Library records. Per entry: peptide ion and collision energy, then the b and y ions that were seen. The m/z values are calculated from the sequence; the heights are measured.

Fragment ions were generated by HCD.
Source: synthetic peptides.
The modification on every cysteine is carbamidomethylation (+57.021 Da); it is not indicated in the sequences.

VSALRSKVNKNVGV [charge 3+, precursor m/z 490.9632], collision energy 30
118.09 ... 40 [y(1)]; 175.11 ... 70 [y(2)]; 187.11 ... 100 [b(2)]; 388.22 ... 10 [y(4)]; 421.27 ... 50 [b(8)++];
429.26 ... 10 [y(8)++]; 516.31 ... 20 [y(5)]; 542.34 ... 30 [b(10)++]; 550.83 ... 20 [y(10)++]; 599.36 ... 170 [b(11)++];
607.37 ... 60 [y(11)++]; 630.36 ... 60 [y(6)]; 642.89 ... 390 [y(12)++]; 648.89 ... 90 [b(12)++]; 677.40 ... 140 [b(13)++];
686.41 ... 1000 [y(13)++]; 729.43 ... 30 [y(7)]; 742.46 ... 50 [b(7)]

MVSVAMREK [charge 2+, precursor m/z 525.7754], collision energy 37
147.11 ... 30 [y(1)]; 231.12 ... 190 [b(2)]; 317.67 ... 20 [y(5)++]; 318.15 ... 80 [b(3)]; 367.20 ... 30 [y(6)++];
410.72 ... 60 [y(7)++]; 432.26 ... 30 [y(3)]; 460.26 ... 30 [y(8)++]; 563.30 ... 110 [y(4)]; 634.33 ... 400 [y(5)];
733.40 ... 170 [y(6)]; 820.43 ... 1000 [y(7)]; 919.50 ... 110 [y(8)]

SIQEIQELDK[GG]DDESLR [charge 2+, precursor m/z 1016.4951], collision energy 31
175.12 ... 170 [y(1)]; 201.12 ... 190 [b(2)]; 288.20 ... 70 [y(2)]; 329.18 ... 470 [b(3)]; 375.24 ... 210 [y(3)];
458.22 ... 1000 [b(4)]; 504.28 ... 310 [y(4)]; 571.31 ... 180 [b(5)]; 619.30 ... 320 [y(5)]; 731.34 ... 70 [y(11)++];
734.33 ... 300 [y(6)]; 787.89 ... 90 [y(12)++]; 828.41 ... 100 [b(7)]; 916.44 ... 60 [y(14)++]; 976.47 ... 500 [y(7)];
1091.50 ... 770 [y(8)]; 1204.58 ... 570 [y(9)]; 1333.62 ... 540 [y(10)]; 1461.68 ... 510 [y(11)]; 1574.77 ... 290 [y(12)];
1703.81 ... 120 [y(13)]

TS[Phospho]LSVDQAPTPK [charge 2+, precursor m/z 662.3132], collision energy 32
147.11 ... 30 [y(1)]; 244.17 ... 410 [y(2)]; 269.05 ... 70 [b(2)]; 345.21 ... 30 [y(3)]; 442.27 ... 300 [y(4)];
513.30 ... 200 [y(5)]; 641.36 ... 190 [y(6)]; 756.39 ... 760 [y(7)]; 855.46 ... 480 [y(8)]; 942.49 ... 1000 [y(9)];
1055.57 ... 80 [y(10)]

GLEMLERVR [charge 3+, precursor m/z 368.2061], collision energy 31
171.11 ... 120 [b(2)]; 175.12 ... 190 [y(1)]; 215.65 ... 110 [y(3)++]; 274.19 ... 60 [y(2)]; 280.17 ... 40 [y(4)++];
336.71 ... 130 [y(5)++]; 402.23 ... 430 [y(6)++]; 430.29 ... 20 [y(3)]; 466.75 ... 1000 [y(7)++]; 559.33 ... 30 [y(4)];
672.42 ... 40 [y(5)]

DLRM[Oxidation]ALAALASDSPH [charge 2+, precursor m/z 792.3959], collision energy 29
156.08 ... 353 [y(1)]; 253.13 ... 1000 [y(2)]; 340.16 ... 235 [y(3)]; 455.19 ... 59 [y(4)]; 486.27 ... 59 [b(9)++];
521.79 ... 59 [b(10)++]; 542.22 ... 177 [y(5)]; 613.26 ... 177 [y(6)]; 726.34 ... 59 [y(7)]; 734.88 ... 588 [y(14)++];
787.41 ... 59 [b(7)]; 797.38 ... 59 [y(8)]; 858.45 ... 118 [b(8)]; 971.53 ... 118 [b(9)]; 1042.57 ... 118 [b(10)];
1244.63 ... 235 [b(12)]; 1331.66 ... 353 [b(13)]

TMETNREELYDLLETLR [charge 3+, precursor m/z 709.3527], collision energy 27
175.12 ... 100 [y(1)]; 233.10 ... 240 [b(2)]; 288.20 ... 30 [y(2)]; 316.19 ... 30 [y(5)++]; 362.14 ... 80 [b(3)];
389.25 ... 100 [y(3)]; 496.21 ... 120 [b(8)++]; 518.29 ... 450 [y(4)]; 552.75 ... 110 [b(9)++]; 631.38 ... 470 [y(5)];
632.84 ... 250 [y(10)++]; 634.28 ... 30 [b(10)++]; 691.80 ... 270 [b(11)++]; 733.33 ... 20 [b(6)]; 744.46 ... 230 [y(6)];
748.34 ... 50 [b(12)++]; 775.41 ... 1000 [y(12)++]; 832.44 ... 170 [y(13)++]; 859.49 ... 460 [y(7)]; 862.37 ... 20 [b(7)];
882.96 ... 310 [y(14)++]; 947.48 ... 990 [y(15)++]; 991.41 ... 170 [b(8)]; 1013.00 ... 40 [y(16)++]; 1022.55 ... 200 [y(8)];
1104.50 ... 250 [b(9)]; 1135.64 ... 40 [y(9)]; 1267.56 ... 30 [b(10)]; 1382.59 ... 110 [b(11)]

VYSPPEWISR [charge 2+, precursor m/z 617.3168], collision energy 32
175.12 ... 40 [y(1)]; 262.15 ... 40 [y(2)]; 263.14 ... 260 [b(2)]; 350.17 ... 60 [b(3)]; 375.24 ... 40 [y(3)];
394.21 ... 240 [y(6)++]; 442.73 ... 1000 [y(7)++]; 486.25 ... 40 [y(8)++]; 561.31 ... 140 [y(4)]; 690.36 ... 120 [y(5)];
787.41 ... 690 [y(6)]; 884.46 ... 440 [y(7)]; 971.49 ... 640 [y(8)]; 972.48 ... 270 [b(8)]; 1134.56 ... 60 [y(9)]